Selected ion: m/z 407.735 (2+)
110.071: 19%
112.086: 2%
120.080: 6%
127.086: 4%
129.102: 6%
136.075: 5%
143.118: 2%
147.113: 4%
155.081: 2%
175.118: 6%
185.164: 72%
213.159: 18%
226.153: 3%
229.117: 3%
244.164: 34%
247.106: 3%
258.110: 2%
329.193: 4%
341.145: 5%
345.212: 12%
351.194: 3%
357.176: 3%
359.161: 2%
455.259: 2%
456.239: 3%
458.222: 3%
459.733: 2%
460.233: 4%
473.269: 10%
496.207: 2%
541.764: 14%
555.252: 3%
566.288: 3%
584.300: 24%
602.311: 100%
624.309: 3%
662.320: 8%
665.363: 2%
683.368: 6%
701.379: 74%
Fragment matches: 602.311 [y5+], 701.379 [y6+], 185.164 [a2+], 244.164 [y2+], 584.300 [y5-H2O+], 213.159 [b2+], 345.212 [y3+], 473.269 [y4+], 683.368 [y6-H2O+], 129.102 [y1-H2O+], 147.113 [y1+], 458.222 [internal VEQT], 226.153 [y2-H2O+], 351.194 [y6++], 229.117 [internal VE], 456.239 [y4-NH3+], 357.176 [internal VEQ], 258.110 [internal EQ], 455.259 [y4-H2O+]
Peptide call: IVEQTPK
How sure: 99%
Formula: C36H63N9O12 | Matched intensity: 79% | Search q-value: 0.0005 | Source protein: Cadherin-17 (CDH17, Q12864) | Position in protein: 381-387 | Measured neutral mass: 813.455 Da

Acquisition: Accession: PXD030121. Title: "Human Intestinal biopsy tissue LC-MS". The biological material was derived from Homo sapiens. Sample conditions: material: colon biopsy tissue; clinical group: severe ulcerative colitis; treatment: none (no infliximab history). Enzyme used for proteolysis: trypsin. Peptides were fragmented with HCD and the spectra were recorded on Orbitrap Exploris 480.